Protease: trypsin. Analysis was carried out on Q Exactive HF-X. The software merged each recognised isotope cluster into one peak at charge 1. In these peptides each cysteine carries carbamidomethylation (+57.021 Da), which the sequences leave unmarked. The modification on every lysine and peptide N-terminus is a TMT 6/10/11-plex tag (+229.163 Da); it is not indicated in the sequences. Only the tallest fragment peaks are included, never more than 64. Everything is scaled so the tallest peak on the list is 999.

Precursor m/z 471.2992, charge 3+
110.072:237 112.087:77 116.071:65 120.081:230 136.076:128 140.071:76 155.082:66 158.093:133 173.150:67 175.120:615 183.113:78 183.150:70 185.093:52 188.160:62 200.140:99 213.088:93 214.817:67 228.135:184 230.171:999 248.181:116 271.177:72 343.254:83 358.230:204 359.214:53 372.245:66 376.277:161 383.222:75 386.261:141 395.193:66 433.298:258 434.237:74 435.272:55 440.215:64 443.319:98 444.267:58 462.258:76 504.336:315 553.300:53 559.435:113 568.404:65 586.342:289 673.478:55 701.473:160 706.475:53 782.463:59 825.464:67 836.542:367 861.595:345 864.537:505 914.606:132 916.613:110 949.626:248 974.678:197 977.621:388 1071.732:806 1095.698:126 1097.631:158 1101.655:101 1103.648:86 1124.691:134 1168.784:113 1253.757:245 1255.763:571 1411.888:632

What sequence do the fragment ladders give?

Charge 3+ and m/z 471.2992 put the neutral mass of the precursor at 1410.876 Da.

y ions: C-terminus first, starting mass water plus a proton (19.018):
y1 175.120: +156.102 = R
y3 435.272: +260.152 = a gap, perhaps F + L/I
y? 825.464: +390.192 = an unread stretch
Between the last y ion and the whole peptide (MH+): 586.42 = K(+229.16) with the terminal +229.16

b series (read from the N-terminus; start 1.007, a proton):
b2 701.473: +700.466 = a gap, perhaps K(+229.16) + N, after taking off the terminal +229.16
b3 864.537: +163.064 = Y
b4 977.621: +113.084 = L/I
b5 1124.691: +147.070 = F
Remaining mass between the last b ion and MH+ - H2O: 269.18 = a gap, perhaps L/I + R

Given the precursor mass, the b ion at 701.473 and the y ion at 825.464 break bonds that are 114.05 apart: N
Given the precursor mass, the b ion at 1124.691 and the y ion at 175.120 break bonds that are 113.08 apart: L/I

Spectrum assigned to KNYIFLR (calc. 1410.875 Da). Telling L from I takes more than these masses.

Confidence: confident
Fragment matches: imm. R-NH3 = 112.087, imm. F = 120.081, imm. Y = 136.076, y1-NH3 = 158.093, y1 = 175.120, cleaved tag = 230.171, y2-NH3 = 271.177, y3 = 435.272, a1 = 559.435, a2 = 673.478, b2 = 701.473, y6 = 825.464, a3 = 836.542, b3 = 864.537, a4 = 949.626, b4 = 977.621, b5 = 1124.691, p = 1411.888